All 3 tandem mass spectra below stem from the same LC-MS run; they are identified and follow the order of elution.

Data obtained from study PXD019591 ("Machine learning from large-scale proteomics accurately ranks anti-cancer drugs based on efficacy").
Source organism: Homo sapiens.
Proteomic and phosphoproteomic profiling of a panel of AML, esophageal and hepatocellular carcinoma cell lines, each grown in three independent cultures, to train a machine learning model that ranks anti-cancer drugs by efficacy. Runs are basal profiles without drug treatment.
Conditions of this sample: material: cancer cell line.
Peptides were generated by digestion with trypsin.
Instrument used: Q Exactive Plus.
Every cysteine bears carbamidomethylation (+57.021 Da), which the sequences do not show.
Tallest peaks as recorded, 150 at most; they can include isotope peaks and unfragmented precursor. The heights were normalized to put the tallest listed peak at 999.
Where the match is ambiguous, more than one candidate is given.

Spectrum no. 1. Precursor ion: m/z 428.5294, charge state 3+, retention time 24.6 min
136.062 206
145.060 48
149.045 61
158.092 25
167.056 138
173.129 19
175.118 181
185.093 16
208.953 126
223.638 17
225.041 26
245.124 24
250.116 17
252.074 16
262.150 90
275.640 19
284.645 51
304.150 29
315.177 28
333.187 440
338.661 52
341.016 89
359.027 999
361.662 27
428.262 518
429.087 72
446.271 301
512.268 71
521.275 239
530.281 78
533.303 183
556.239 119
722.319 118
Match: GSGRES[Phospho]PSLASR, probability 0.95
Backbone bonds with an ion: 6 of 11; Precursor neutral mass: 1282.566 Da; Order not fixed by the main ion series: G1-S2, G3-P7
Ions assigned: 145.060 -> b2 | 158.092 -> y1-NH3 | 175.118 -> y1 | 185.093 -> int PS | 223.638 -> y4(2+) | 245.124 -> y2-NH3 | 262.150 -> y2 | 315.177 -> y3-H2O | 333.187 -> y3 | 428.262 -> y4-H2O | 446.271 -> y4 | 521.275 -> y10-H3PO4(2+) | 533.303 -> y5

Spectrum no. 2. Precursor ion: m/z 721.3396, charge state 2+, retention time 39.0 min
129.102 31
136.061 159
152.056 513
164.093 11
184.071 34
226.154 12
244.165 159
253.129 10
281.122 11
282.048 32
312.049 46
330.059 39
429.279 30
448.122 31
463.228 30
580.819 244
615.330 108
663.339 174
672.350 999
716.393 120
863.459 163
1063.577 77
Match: NS[Phospho]PSLFGTEGKPK, probability 0.99
Backbone bonds with an ion: 6 of 12; Precursor neutral mass: 1440.665 Da; Order not fixed by the main ion series: N1-S2, S4-L5, G7-E9, G10-K11, P12-K13
Ions assigned: 129.102 -> y1-H2O | 184.071 -> b2-H3PO4 | 226.154 -> y2-H2O | 244.165 -> y2 | 281.122 -> b3-H3PO4 | 282.048 -> b2 | 429.279 -> y4 | 448.122 -> b4-H2O | 580.819 -> y11(2+) | 615.330 -> y12-H3PO4(2+) | 672.350 -> p-H3PO4(2+) | 716.393 -> y7 | 863.459 -> y8 | 1063.577 -> y10

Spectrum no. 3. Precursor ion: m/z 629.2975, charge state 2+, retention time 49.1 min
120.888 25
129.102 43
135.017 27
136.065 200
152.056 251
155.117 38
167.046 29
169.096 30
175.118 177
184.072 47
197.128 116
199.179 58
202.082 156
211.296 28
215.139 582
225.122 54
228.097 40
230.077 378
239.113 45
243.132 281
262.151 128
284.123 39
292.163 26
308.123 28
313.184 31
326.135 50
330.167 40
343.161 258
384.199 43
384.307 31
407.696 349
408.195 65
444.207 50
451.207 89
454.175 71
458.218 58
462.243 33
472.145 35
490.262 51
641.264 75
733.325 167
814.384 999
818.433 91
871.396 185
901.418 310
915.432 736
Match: NDITPY[Phospho]LVSR, probability 0.99
Backbone bonds with an ion: 5 of 9; Precursor neutral mass: 1256.580 Da; Order not fixed by the main ion series: N1-D2, P5-V8
Ions assigned: 175.118 -> y1 | 197.128 -> int IT-H2O | 202.082 -> a2 | 215.139 -> int IT | 230.077 -> b2 | 262.151 -> y2 | 326.135 -> b3-NH3 | 330.167 -> int DIT | 343.161 -> b3 | 407.696 -> y6(2+) | 408.195 -> y6(2+) M+1 | 444.207 -> b4 | 454.175 -> int PY[Phospho]L | 458.218 -> y7(2+) | 814.384 -> y6 | 915.432 -> y7